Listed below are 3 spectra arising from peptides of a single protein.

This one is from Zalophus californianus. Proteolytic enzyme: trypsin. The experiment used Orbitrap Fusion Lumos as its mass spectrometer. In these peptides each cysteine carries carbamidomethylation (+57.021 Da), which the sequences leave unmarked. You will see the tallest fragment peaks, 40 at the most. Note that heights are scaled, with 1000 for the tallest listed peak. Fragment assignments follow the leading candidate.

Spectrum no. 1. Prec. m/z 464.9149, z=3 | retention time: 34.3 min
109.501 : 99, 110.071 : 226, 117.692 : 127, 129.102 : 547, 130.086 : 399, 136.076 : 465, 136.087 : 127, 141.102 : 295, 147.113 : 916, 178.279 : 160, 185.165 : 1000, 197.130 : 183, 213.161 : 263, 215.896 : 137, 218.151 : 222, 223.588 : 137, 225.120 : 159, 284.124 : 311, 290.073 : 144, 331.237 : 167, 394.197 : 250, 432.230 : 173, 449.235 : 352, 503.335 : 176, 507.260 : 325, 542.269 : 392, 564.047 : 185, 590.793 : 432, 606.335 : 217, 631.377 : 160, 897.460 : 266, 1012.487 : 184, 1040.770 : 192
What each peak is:
- 147.113: y1+
- 507.260: y4+
- 606.335: y5+
- 897.460: y8+
- 449.235: y8++
- 1012.487: y9+
- 542.269: y10++
- 590.793: y11++
- 394.197: y11+++
- 213.161: b2+
- 129.102: y1-H2O+
- 130.086: y1-NH3+
- 185.165: a2+
- 284.124: int(PAD)
- 110.071: immonium H
Proposed peptide: VLPADGPHVTCVK
Est. probability: 0.99

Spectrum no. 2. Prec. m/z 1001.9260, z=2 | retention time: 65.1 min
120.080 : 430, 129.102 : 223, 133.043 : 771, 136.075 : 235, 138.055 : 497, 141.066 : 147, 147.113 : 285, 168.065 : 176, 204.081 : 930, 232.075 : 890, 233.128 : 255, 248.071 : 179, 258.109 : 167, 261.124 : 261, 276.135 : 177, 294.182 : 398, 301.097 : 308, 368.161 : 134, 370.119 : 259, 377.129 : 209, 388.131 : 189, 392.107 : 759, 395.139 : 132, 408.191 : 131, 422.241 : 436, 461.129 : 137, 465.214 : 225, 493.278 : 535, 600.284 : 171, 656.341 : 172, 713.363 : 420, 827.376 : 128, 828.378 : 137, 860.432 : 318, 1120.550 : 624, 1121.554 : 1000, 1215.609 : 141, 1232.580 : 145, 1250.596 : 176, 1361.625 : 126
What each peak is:
- 147.113: y1+
- 294.182: y2+
- 422.241: y4+
- 493.278: y5+
- 656.341: y6+
- 713.363: y7+
- 860.432: y8+
- 1120.550: y10+
- 232.075: b2+
- 392.107: b3+
- 129.102: y1-H2O+
- 461.129: b4-H2O+
- 133.043: a1+
- 204.081: a2+
- 233.128: int(PY-CO)
- 248.071: int(CS)
- 258.109: int(QE)
- 261.124: int(PY)
- 276.135: int(FQ)
- 368.161: int(YFG)
- 377.129: int(CSF-H2O)
- 395.139: int(CSF)
- 408.191: int(PYF)
- 465.214: int(PYFG)
- 120.080: immonium F
- 136.075: immonium Y
Proposed peptide: CACSFQEPYFGYAGAFK
Est. probability: 0.99

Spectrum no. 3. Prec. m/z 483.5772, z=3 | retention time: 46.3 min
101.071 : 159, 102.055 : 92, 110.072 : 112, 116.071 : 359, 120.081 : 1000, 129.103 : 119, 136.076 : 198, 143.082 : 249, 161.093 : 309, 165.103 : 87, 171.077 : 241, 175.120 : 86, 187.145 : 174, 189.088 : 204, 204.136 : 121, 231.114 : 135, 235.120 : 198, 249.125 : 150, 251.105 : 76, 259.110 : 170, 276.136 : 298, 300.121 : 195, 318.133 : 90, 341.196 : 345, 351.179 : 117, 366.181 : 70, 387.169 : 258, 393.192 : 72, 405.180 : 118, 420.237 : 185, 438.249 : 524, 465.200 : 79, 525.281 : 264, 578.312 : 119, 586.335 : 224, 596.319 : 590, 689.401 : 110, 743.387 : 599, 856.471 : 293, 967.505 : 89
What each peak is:
- 204.136: y2+
- 341.196: y3+
- 438.249: y4+
- 525.281: y5+
- 596.319: y6+
- 743.387: y7+
- 856.471: y8+
- 189.088: b2+
- 318.133: b3+
- 465.200: b4+
- 129.103: y1-H2O+
- 420.237: y4-H2O+
- 578.312: y6-H2O+
- 967.505: y9-NH3+
- 171.077: b2-H2O+
- 300.121: b3-H2O+
- 161.093: a2+
- 235.120: int(PH)
- 276.136: int(FQ)
- 387.169: int(EFQ-H2O)
- 393.192: int(ASPH)
- 405.180: int(EFQ)
- 101.071: immonium Q
- 102.055: immonium E
- 110.072: immonium H
- 120.081: immonium F
Proposed peptide: STEFQLFASPHGK
Est. probability: 0.99

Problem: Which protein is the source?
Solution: Inhibitor of carbonic anhydrase isoform X1 (LOC113916746, A0A6J2C7W4).

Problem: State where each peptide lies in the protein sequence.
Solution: VLPADGPHVTCVK (48-60), CACSFQEPYFGYAGAFK (200-216), STEFQLFASPHGK (302-314).

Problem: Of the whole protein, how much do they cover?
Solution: The peptides include 43 of the 699 residues of the protein (6%).